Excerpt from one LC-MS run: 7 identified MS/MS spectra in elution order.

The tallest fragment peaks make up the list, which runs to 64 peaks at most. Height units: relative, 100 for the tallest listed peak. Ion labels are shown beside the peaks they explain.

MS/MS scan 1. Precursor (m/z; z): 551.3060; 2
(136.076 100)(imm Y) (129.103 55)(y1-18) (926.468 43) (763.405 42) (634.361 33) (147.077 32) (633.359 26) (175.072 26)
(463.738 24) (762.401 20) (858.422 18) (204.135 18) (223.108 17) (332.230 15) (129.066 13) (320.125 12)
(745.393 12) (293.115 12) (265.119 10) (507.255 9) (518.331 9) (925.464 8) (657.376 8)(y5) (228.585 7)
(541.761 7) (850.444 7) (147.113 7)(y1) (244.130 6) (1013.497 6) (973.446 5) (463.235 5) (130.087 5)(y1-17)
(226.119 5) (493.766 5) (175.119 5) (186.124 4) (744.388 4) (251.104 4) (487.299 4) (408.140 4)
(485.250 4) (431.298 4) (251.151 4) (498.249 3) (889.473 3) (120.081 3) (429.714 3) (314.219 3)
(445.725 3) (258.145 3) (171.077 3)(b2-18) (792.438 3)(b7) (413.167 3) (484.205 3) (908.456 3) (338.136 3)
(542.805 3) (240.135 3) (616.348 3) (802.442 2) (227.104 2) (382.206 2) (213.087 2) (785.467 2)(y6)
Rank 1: STQKPLHYK (0.98)
Modified residues: none
Chemical formula: C50H80N14O14
Share of listed intensity explained: 25%
Bond coverage: 4 of 8
Precursor neutral mass: 1100.597 Da
Order not fixed by the main ion series: S1-Q3, P5-H7

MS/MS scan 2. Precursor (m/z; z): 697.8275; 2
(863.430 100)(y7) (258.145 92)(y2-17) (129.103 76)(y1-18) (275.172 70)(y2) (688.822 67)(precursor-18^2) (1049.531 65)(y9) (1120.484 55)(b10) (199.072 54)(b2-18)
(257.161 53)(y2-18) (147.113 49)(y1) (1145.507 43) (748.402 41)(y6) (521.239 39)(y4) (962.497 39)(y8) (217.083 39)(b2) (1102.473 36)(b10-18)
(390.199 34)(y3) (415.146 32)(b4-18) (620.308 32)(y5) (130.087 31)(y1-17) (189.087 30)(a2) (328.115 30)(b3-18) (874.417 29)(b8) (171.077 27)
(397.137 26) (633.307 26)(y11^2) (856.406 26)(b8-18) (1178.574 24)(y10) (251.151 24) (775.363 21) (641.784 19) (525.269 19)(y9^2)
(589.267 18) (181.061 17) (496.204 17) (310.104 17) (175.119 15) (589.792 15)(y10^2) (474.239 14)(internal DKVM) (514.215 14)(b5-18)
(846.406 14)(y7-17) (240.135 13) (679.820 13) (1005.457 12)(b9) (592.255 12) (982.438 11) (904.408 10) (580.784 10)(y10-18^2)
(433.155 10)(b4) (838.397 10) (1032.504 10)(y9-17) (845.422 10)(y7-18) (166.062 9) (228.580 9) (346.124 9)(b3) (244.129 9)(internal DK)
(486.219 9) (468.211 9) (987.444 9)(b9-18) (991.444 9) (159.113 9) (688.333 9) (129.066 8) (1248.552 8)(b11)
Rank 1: ESESVDKVMDQK (0.99)
Modified residues: none
Chemical formula: C56H95N15O24S
Share of listed intensity explained: 78%
Bond coverage: 11 of 11
Precursor neutral mass: 1393.640 Da
Order not fixed by the main ion series: none

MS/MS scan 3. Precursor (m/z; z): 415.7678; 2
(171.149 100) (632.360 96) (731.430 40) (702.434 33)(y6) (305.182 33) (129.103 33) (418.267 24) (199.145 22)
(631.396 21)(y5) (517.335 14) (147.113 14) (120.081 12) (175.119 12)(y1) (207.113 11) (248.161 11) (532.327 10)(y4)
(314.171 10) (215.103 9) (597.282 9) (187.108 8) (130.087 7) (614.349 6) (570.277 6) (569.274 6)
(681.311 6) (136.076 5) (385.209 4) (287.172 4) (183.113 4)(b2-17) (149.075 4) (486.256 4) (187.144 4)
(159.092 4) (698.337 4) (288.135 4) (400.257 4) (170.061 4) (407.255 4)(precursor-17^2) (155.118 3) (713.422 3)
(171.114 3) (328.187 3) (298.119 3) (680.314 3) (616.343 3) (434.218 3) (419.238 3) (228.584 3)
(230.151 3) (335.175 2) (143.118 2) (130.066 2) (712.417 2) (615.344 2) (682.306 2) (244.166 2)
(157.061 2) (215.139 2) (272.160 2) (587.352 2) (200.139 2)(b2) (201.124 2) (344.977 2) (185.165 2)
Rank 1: KAVLMIR (0.90)
Modified residues: none
Chemical formula: C37H71N11O8S
Share of listed intensity explained: 13%
Bond coverage: 4 of 6
Precursor neutral mass: 829.521 Da
Order not fixed by the main ion series: L4-I6
Probably mixed in: VVDVIGTK, charge 2, m/z 415.75; its peaks: y1 147.113, b2 199.145, y2 248.161, y3 305.182, b3 314.171, y4 418.267, y5 517.335, y6 632.360, y7 731.430

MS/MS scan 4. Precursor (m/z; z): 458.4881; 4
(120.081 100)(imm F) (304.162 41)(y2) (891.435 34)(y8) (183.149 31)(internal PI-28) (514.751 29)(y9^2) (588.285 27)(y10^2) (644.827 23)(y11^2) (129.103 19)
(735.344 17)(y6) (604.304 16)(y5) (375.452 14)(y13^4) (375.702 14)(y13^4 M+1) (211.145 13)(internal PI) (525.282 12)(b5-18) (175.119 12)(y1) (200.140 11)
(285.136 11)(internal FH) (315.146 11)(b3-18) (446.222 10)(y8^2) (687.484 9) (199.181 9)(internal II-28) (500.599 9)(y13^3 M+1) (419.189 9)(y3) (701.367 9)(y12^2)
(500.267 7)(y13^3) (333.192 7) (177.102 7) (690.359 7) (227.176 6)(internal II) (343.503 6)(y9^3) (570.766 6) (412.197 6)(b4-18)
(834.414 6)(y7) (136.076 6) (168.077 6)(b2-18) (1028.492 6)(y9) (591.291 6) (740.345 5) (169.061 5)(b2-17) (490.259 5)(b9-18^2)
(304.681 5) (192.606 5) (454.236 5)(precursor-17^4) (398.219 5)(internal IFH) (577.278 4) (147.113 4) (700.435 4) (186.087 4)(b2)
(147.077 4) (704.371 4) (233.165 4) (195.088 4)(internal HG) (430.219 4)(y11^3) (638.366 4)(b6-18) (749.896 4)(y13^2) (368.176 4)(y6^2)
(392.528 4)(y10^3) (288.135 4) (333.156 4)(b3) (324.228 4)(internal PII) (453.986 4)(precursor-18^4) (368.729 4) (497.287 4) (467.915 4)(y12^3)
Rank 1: QGFPIIFHGVMGKDER (0.99)
Modified residues: none
Chemical formula: C83H127N23O22S
Share of listed intensity explained: 81%
Bond coverage: 13 of 15
Precursor neutral mass: 1829.923 Da
Order not fixed by the main ion series: Q1-G2, G12-K13

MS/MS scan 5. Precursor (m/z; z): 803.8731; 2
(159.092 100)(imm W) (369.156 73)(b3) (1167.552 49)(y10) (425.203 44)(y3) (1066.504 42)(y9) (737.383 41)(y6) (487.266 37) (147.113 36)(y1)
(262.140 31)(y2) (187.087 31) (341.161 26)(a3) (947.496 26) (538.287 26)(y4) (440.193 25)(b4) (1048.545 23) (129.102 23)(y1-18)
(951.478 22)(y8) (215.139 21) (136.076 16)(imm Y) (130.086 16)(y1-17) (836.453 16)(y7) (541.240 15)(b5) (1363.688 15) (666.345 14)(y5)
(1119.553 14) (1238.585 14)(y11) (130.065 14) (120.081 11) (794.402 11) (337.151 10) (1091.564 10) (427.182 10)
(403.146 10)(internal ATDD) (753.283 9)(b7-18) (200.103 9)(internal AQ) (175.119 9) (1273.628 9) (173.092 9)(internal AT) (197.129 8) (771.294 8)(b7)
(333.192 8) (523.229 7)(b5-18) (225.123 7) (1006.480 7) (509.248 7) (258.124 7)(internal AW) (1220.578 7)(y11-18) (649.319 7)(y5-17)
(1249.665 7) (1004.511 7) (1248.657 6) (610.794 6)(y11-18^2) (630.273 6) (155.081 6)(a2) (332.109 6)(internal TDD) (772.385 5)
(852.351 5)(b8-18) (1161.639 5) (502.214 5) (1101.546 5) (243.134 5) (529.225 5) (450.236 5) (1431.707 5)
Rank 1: [Gln->pyro-Glu]-QAWATDDVAQIYDK (0.99)
Modified residues: cyclisation to pyroglutamate on the N-terminus
Chemical formula: C72H103N17O25
Share of listed intensity explained: 67%
Bond coverage: 11 of 13
Precursor neutral mass: 1605.732 Da
Order not fixed by the main ion series: Q1-W3

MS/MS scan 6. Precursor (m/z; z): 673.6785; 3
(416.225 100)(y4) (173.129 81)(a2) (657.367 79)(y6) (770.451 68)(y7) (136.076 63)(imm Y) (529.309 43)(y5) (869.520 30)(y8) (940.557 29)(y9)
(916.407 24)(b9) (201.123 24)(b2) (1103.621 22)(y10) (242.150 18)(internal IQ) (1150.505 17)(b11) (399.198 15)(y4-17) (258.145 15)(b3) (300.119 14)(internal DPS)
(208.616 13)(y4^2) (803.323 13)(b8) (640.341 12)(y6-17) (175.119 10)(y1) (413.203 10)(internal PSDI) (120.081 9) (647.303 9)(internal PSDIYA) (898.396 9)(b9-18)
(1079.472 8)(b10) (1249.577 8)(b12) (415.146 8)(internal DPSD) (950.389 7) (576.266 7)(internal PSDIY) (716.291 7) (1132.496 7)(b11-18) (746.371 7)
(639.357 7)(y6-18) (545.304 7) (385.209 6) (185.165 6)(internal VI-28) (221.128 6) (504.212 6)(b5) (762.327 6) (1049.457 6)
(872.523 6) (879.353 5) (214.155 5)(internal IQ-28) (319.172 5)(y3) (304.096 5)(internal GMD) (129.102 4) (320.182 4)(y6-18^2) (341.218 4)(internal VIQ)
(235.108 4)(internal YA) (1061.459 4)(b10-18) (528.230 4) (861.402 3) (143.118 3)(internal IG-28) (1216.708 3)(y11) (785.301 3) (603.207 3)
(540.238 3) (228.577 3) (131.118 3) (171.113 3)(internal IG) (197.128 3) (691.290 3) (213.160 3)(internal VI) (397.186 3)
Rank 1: SIGMDPSDIYAVIQIPGSR (0.99)
Modified residues: none
Chemical formula: C88H143N23O29S
Share of listed intensity explained: 88%
Bond coverage: 13 of 18
Precursor neutral mass: 2018.014 Da
Order not fixed by the main ion series: S1-I2, M4-D5, P6-D8, G17-S18

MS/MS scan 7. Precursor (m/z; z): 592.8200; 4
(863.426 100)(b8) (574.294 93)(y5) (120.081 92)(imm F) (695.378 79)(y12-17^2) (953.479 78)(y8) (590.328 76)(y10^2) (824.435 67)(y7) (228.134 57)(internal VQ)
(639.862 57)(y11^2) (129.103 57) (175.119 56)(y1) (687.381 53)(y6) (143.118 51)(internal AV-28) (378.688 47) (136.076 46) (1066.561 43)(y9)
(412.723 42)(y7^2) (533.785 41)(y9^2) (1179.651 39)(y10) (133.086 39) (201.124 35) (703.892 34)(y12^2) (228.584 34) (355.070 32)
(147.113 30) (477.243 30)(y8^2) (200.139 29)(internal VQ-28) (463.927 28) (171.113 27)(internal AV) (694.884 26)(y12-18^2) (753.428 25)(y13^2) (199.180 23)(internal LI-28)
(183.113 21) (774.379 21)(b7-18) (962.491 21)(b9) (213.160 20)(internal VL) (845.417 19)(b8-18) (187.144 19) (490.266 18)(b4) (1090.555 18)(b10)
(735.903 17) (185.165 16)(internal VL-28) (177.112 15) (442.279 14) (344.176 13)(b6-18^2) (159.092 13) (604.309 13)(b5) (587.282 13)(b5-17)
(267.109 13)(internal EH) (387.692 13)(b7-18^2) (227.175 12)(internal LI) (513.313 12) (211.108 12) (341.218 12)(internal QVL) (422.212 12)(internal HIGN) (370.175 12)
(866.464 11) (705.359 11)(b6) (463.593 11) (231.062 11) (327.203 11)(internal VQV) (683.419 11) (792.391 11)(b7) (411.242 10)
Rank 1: KFDVNTSAVQVLIEHIGNLDR (0.99)
Modified residues: none
Chemical formula: C104H170N30O33
Share of listed intensity explained: 73%
Bond coverage: 14 of 20
Precursor neutral mass: 2367.251 Da
Order not fixed by the main ion series: K1-V4, G17-D20

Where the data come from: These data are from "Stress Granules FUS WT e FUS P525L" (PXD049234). Taxonomy: Homo sapiens. The study characterises the protein content of stress granules in a neural human cell model carrying wild-type FUS or the ALS-linked FUS P525L mutant. Stress granules induced by arsenite were immunoprecipitated through GFP-tagged G3BP1, with beads-only controls, in triplicate. Conditions of this sample: material: stress granule immunoprecipitate; genotype: FUS P525L; treatment: anti-GFP pull-down (GFP-G3BP1); stress: sodium arsenite 0.5 mM. Proteins were cut into peptides with trypsin. These are HCD spectra acquired on Orbitrap Exploris 480.